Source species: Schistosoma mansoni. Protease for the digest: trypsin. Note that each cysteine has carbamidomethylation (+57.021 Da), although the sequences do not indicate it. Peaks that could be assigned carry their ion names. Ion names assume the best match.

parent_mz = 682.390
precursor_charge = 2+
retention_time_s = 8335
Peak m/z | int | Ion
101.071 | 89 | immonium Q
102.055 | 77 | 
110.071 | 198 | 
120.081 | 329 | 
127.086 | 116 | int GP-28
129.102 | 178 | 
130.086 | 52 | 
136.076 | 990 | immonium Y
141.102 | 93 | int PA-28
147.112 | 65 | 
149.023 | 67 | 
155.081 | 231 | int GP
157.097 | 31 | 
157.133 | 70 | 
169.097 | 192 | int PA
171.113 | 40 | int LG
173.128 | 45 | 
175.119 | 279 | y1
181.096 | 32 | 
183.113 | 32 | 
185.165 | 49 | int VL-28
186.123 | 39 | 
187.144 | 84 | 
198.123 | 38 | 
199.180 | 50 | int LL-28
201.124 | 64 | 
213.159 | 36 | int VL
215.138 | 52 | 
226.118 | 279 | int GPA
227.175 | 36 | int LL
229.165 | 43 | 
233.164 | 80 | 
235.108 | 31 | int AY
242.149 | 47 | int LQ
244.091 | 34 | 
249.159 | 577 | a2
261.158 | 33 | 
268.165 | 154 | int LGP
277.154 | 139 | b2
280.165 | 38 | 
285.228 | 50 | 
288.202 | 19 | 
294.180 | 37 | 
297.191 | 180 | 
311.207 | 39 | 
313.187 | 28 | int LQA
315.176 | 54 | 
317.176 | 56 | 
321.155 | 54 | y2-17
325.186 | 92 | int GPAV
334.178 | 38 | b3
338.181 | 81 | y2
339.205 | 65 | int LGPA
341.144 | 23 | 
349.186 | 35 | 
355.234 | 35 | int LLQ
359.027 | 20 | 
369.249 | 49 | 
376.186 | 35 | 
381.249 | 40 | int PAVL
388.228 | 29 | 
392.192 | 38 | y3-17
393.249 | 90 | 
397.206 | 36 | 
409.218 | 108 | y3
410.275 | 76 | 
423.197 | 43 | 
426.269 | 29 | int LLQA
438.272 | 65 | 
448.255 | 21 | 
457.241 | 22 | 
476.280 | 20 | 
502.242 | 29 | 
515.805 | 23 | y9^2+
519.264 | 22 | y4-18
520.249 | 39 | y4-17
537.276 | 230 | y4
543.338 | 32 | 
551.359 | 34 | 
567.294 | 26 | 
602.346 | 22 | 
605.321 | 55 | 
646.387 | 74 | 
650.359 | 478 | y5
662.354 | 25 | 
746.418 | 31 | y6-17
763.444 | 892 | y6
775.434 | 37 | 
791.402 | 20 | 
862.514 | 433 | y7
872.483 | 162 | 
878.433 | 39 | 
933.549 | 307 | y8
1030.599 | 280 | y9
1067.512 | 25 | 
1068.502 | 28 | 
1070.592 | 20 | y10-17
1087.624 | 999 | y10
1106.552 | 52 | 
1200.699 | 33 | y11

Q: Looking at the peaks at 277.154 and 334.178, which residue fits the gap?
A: The interval measures 57.024 and matches glycine (G), residue mass 57.021.

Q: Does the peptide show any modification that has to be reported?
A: No, none to report.

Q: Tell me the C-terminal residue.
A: It is arginine (R).

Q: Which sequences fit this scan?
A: YLGPAVLLQAYR - 99%

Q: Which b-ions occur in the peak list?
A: b2 and b3.

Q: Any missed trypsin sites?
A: There are none.